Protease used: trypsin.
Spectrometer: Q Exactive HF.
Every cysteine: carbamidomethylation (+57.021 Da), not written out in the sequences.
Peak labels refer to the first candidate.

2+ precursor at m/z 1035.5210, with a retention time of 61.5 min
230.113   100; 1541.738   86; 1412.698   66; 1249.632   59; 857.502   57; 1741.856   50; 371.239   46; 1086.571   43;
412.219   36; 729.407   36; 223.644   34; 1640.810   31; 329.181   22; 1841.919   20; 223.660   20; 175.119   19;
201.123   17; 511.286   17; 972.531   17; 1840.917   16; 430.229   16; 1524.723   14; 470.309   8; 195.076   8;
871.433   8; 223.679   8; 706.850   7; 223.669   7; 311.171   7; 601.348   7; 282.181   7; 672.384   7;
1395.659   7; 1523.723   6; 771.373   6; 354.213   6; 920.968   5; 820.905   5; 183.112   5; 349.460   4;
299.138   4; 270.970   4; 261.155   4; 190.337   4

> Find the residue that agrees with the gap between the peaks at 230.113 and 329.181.
Gap 99.068: valine (V), residue mass 99.068.

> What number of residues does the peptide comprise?
It contains 18 residues.

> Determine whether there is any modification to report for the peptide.
No reportable modification.

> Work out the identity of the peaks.
175.119 y1, 183.112 int(VT-H2O), 201.123 int(VT), 230.113 b2, 311.171 b3-H2O, 329.181 b3, 354.213 y3-NH3, 371.239 y3, 412.219 b4-H2O, 430.229 b4, 470.309 y4, 511.286 b5-H2O, 601.348 y5, 672.384 y6, 706.850 y12++, 729.407 y7, 771.373 y13++, 820.905 y14++, 857.502 y8, 871.433 y15++, 920.968 y16++, 972.531 y9, 1086.571 y10, 1249.632 y11, 1395.659 y12-NH3, 1412.698 y12, 1523.723 y13-H2O, 1524.723 y13-NH3, 1541.738 y13, 1640.810 y14, 1741.856 y15, 1840.917 y16, 1841.919 y16 13C

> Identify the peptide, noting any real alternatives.
TQVTVEYYNDKGAMVPVR (confidence 99%)

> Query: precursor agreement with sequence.
The calculated m/z comes out at 1035.5199, for an error of +1.1 ppm.

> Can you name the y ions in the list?
y1, y3, y4, y5, y6, y7, y8, y9, y10, y11, y12, y13, y14, y15 and y16.

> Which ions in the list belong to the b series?
b2, b3 and b4.